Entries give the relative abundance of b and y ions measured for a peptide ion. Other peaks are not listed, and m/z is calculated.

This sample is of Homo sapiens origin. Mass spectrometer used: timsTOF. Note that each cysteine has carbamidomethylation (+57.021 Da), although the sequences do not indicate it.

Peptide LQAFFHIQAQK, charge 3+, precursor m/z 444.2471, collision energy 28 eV
275.17	42	y2
294.18	71	y5++
313.19	33	b3
346.21	100	y3
362.71	94	y6++
436.24	34	y7++
474.27	31	y4
509.78	51	y8++
545.30	63	y9++
587.35	24	y5
724.41	47	y6
744.38	79	b6
871.48	75	y7
1089.58	71	y9

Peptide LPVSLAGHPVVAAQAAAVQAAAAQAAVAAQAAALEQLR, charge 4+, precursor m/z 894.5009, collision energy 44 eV
310.21	51	b3
397.24	40	b4
416.26	62	y3
486.29	49	b10++
535.80	47	y10++
535.82	77	b11++
545.30	38	y4
571.34	62	b12++
581.37	43	b6
606.86	82	b13++
658.39	49	y5
670.89	70	b14++
706.41	67	b15++
729.43	41	y6
741.92	56	b16++
777.44	73	b17++
800.46	100	y7
826.96	39	y17++
826.98	45	b18++
871.50	15	y8
872.50	38	b9
897.99	33	y19++
926.53	29	b20++
962.04	45	b21++
971.57	32	b10
997.56	54	b22++
999.56	33	y9
1070.60	24	y10
1070.64	20	b11
1141.63	32	y11
1141.67	31	b12
1212.71	18	b13
1217.68	40	b27++
1240.70	29	y12
1288.72	24	b29++
1311.74	37	y13
1340.77	29	b14
1411.81	19	b15
1652.91	24	y17

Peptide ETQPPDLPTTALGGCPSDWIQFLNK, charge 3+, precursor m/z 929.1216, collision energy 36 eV
231.10	13	b2
261.16	29	y2
261.16	32	y4++
359.16	35	b3
374.24	14	y3
456.21	14	b4
521.31	34	y4
575.80	21	y9++
624.32	100	y10++
649.37	41	y5
668.29	24	b6
704.34	54	y11++
732.85	19	y12++
761.36	30	y13++
762.45	30	y6
781.37	27	b7
817.90	21	y14++
853.42	28	y15++
878.43	32	b8
903.95	39	y16++
948.53	13	y7
954.47	39	y17++
979.47	28	b9
1003.00	35	y18++
1059.54	22	y19++
1063.56	20	y8
1080.52	51	b10
1117.05	20	y20++
1150.59	9	y9
1151.56	36	b11
1214.10	57	y22++
1247.64	35	y10
1264.64	26	b12
1278.13	11	y23++
1321.66	22	b13
1378.68	23	b14
1464.69	17	y12
1521.72	30	y13
1538.72	18	b15
1634.80	24	y14
1635.77	13	b16

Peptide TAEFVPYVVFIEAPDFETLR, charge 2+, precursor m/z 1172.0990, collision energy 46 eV
302.13	88	b3
449.20	54	b4
518.29	25	y4
548.27	58	b5
645.32	37	b6
665.36	27	y5
808.39	100	b7
877.44	40	y7
907.46	27	b8
948.48	56	y8
1006.52	39	b9
1077.52	33	y9
1153.59	21	b10
1190.61	24	y10
1266.68	40	b11
1337.67	39	y11
1395.72	20	b12
1436.74	81	y12
1466.76	75	b13
1698.87	24	y14